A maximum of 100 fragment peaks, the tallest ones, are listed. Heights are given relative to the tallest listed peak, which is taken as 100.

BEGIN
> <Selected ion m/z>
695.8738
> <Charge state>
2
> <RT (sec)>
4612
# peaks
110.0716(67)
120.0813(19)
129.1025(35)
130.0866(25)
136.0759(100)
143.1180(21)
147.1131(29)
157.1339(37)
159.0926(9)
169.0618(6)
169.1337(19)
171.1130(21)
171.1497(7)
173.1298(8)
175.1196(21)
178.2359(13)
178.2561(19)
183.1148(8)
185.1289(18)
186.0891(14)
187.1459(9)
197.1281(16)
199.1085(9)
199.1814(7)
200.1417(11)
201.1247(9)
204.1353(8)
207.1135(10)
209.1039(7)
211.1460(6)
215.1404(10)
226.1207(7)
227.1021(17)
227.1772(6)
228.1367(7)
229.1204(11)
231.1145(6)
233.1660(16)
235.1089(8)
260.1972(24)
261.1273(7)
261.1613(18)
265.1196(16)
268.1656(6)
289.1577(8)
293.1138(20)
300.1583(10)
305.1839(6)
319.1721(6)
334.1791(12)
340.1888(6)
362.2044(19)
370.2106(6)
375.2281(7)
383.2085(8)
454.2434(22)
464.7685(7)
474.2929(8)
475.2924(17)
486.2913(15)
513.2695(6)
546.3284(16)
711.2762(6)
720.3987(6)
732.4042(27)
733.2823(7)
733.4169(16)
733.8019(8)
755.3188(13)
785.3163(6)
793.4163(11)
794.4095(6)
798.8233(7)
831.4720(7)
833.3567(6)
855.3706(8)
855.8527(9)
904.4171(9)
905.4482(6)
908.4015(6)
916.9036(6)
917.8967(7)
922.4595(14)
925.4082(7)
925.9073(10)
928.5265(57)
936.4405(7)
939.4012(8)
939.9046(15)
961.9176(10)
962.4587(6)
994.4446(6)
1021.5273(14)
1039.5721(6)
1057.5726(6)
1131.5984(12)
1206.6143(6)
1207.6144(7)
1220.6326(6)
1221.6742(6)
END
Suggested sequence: VAYEPVWAIGTGK [0.99]
PTMs: none; Matched intensity: 35%; Bonds covered: 11 of 12; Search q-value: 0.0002; Peptide ends: one end was not made by the enzyme; Order taken from the database: V1-A2
Peak annotations: 129.1025 y1-H2O, 130.0866 y1-NH3, 136.0759 immonium Y, 143.1180 a2, 147.1131 y1, 159.0926 immonium W, 171.1130 b2, 204.1353 y2, 305.1839 y3, 334.1791 b3, 362.2044 y4, 383.2085 PVW internal, 454.2434 PVWA internal, 464.7685 y9^2, 475.2924 y5, 546.3284 y6, 732.4042 y7, 831.4720 y8, 928.5265 y9, 1039.5721 y10-H2O, 1057.5726 y10, 1220.6326 y11

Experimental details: Species sampled: Moorella thermoacetica ATCC 39073. Enzyme used for proteolysis: trypsin. MS/MS on Orbitrap Fusion Lumos, fragmentation by HCD.